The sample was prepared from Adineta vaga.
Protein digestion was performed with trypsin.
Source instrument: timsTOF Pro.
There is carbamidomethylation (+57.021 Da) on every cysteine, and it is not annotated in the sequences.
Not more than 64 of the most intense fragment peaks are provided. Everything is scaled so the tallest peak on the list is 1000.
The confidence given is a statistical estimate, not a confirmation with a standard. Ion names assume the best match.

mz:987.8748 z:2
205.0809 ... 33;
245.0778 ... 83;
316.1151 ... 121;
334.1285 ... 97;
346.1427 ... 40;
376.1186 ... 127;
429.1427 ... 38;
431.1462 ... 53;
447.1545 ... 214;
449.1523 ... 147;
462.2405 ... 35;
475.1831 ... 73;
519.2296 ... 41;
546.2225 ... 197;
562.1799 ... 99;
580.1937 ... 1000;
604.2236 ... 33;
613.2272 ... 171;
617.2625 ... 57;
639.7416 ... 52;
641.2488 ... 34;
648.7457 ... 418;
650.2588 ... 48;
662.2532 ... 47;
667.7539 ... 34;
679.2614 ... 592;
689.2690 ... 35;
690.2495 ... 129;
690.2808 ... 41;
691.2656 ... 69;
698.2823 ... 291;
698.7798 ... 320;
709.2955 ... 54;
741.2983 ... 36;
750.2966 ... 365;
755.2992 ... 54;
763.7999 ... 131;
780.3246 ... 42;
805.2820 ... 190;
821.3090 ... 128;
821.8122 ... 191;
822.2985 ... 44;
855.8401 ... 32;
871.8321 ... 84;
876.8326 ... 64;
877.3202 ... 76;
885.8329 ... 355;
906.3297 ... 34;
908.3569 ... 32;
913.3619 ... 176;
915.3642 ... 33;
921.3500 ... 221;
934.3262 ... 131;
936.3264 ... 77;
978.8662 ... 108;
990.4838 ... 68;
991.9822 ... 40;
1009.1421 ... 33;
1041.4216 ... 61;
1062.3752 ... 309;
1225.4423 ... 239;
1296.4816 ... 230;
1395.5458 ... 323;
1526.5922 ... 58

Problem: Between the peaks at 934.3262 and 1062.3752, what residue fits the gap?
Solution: Between the peaks lies a gap of 128.0490, matching glutamine (Q), for which the residue mass is 128.0586.

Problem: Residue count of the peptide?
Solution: 16 residues long.

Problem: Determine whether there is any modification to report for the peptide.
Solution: No, nothing to report.

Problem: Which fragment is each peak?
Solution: 205.0809 is y2+ | 245.0778 is int DE | 316.1151 is y3-H2O+ | 334.1285 is y3+ | 346.1427 is int VMD | 376.1186 is int MDE | 431.1462 is y4-H2O+ | 447.1545 is int MDEA | 449.1523 is y4+ | 475.1831 is int VMDE | 562.1799 is y5-H2O+ | 580.1937 is y5+ | 604.2236 is b9-H2O++ | 613.2272 is b9++ | 639.7416 is b10-H2O++ | 648.7457 is b10++ | 662.2532 is a5+ | 679.2614 is y6+ | 689.2690 is b11-H2O++ | 690.2495 is b5+ | 698.2823 is b11++ | 698.7798 is b11++ isotope | 750.2966 is y7+ | 763.7999 is b12++ | 805.2820 is b6+ | 821.3090 is b13++ | 821.8122 is b13++ isotope | 876.8326 is b14-H2O++ | 877.3202 is b14-NH3++ | 885.8329 is b14++ | 906.3297 is a7+ | 913.3619 is y8+ | 921.3500 is b15++ | 934.3262 is b7+ | 978.8662 is parent-H2O++ | 1041.4216 is y9+ | 1062.3752 is b8+ | 1225.4423 is b9+ | 1296.4816 is b10+ | 1395.5458 is b11+ | 1526.5922 is b12+

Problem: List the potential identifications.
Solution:
#1 CRDEEDEQYAVMDEAD (0.99)

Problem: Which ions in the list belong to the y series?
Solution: y2, y3, y4, y5, y6, y7, y8 and y9.

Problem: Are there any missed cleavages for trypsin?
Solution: After R2; 1 in total.